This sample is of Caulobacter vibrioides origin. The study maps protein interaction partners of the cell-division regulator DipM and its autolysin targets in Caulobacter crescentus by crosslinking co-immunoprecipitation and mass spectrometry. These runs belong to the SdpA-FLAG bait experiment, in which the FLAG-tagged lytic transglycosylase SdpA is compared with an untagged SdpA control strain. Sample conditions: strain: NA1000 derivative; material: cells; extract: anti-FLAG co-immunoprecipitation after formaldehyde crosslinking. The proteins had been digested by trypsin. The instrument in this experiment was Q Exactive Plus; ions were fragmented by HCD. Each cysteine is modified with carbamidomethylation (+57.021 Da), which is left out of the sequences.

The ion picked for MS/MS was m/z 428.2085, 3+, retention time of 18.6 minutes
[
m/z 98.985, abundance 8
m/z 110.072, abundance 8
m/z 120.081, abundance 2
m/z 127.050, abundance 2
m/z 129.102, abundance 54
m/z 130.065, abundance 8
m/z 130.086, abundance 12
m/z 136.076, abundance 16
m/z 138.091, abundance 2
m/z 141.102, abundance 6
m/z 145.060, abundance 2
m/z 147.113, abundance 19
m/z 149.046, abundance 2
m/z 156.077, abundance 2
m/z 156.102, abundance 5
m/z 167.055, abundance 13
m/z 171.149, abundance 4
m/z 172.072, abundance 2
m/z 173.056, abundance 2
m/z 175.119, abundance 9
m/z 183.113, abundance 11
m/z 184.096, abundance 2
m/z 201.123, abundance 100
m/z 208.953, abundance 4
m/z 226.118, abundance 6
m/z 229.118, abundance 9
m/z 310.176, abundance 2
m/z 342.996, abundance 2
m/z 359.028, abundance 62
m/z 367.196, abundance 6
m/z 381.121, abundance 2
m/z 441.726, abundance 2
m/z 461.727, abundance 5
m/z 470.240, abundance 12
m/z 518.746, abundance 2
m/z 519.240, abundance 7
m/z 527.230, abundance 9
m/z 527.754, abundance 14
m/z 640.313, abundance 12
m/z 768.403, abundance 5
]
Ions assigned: 129.102: y1-H2O | 130.086: y1-NH3 | 136.076: Y immonium | 145.060: internal DG-CO | 147.113: y1 | 172.072: internal GN | 173.056: internal DG | 201.123: a2 | 229.118: b2 | 310.176: y2 | 367.196: y3 | 381.121: internal CGY | 441.726: y7²⁺ | 461.727: y8-NH3²⁺ | 470.240: y8²⁺ | 518.746: y9-H2O²⁺ | 519.240: y9-NH3²⁺ | 527.230: y4 | 527.754: y9²⁺ | 640.313: y5 | 768.403: y6
First choice: DLDGNKLCGYK 0.99
Modifications: only the fixed ones; Molecular formula: C54H87N15O19S; Explained intensity: 66%; Backbone bonds with an ion: 9 of 10; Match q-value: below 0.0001; Taxon: Caulobacter vibrioides; Observed mass: 1281.604 Da; Order not fixed by the main ion series: D1-L2